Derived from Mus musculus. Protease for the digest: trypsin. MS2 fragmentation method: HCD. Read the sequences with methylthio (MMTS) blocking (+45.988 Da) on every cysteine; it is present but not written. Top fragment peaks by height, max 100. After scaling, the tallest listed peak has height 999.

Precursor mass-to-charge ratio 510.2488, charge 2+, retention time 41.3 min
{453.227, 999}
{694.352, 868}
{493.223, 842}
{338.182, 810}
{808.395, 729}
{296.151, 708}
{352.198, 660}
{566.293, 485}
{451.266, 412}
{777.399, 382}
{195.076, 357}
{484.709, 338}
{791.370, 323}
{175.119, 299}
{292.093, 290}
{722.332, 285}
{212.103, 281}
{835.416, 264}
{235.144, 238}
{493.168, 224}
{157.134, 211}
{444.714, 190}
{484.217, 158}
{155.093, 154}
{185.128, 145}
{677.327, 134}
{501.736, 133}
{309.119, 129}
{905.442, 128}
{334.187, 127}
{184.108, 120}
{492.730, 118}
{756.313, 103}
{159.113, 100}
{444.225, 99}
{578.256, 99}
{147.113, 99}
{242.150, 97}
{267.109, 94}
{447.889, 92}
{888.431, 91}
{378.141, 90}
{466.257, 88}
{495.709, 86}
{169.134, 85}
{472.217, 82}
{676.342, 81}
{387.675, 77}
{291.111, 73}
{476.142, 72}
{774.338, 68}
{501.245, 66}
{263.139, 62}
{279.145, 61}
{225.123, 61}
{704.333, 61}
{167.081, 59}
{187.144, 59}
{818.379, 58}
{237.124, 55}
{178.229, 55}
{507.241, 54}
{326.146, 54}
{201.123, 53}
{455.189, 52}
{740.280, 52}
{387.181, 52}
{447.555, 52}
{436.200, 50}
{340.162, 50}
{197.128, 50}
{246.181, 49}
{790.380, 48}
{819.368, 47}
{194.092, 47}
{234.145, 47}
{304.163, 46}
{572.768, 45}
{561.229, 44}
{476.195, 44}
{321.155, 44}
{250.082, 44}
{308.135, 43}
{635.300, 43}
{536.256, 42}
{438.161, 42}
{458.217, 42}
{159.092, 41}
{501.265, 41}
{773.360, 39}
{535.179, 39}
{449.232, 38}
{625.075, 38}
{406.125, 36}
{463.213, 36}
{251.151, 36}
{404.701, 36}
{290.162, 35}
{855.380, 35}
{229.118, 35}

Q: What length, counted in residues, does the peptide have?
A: 8 residues in total.

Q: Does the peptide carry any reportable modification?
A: No, there is none to report.

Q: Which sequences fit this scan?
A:
1. NPNQDIYR, 99%

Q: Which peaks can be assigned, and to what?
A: 175.119 y1, 184.108 a2, 194.092 b2-H2O, 195.076 b2-NH3, 201.123 internal DI-CO, 212.103 b2, 229.118 internal DI, 308.135 b3-H2O, 309.119 b3-NH3, 321.155 y2-NH3, 326.146 b3, 338.182 y2, 340.162 internal PNQ, 404.701 y6^2+, 444.225 y7-H2O^2+, 444.714 y7-NH3^2+, 451.266 y3, 453.227 y7^2+, 455.189 internal PNQD, 501.245 precursor-H2O^2+, 501.736 precursor-NH3^2+, 566.293 y4, 676.342 y5-H2O, 677.327 y5-NH3, 694.352 y5, 790.380 y6-H2O, 791.370 y6-NH3, 808.395 y6, 905.442 y7
Looks chimeric with: ALLSQSASDK (2+), giving 147.113 y1, 185.128 b2, 507.241 y5, 635.300 y6, 722.332 y7, 835.416 y8